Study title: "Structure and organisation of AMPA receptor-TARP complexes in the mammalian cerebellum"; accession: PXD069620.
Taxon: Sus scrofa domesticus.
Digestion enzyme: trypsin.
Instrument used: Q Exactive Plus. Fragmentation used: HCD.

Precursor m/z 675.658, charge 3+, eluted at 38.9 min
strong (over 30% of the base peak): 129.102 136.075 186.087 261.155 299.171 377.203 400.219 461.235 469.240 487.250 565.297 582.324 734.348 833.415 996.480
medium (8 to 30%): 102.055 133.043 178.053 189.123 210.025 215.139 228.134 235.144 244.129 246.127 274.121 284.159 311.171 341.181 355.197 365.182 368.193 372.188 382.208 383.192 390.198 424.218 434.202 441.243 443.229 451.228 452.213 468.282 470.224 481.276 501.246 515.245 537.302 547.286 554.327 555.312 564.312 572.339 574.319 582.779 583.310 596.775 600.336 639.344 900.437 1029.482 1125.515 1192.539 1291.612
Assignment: KVDKNDEAEYVC[+57.0215]IAENK - 99%
PTMs: carbamidomethylation on C12; Intensity explained: 36%; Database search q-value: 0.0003; Measured neutral mass: 2023.952 Da; Residues whose order the peaks leave open: K1-A8, N16-K17
Annotation:
m/z 734.35: y6
m/z 129.10: y1-H2O
m/z 833.42: y7
m/z 136.08: imm(Y)
m/z 461.24: y4
m/z 996.48: y8
m/z 261.16: y2
m/z 1029.48: b9
m/z 596.78: b10++
m/z 1125.52: y9
m/z 515.25: b9++
m/z 574.32: y5
m/z 900.44: b8
m/z 1192.54: b10
m/z 390.20: y3
m/z 102.06: imm(E)
m/z 372.19: y3-H2O
m/z 1291.61: b11
m/z 133.04: imm(C(cam))
m/z 244.13: y2-NH3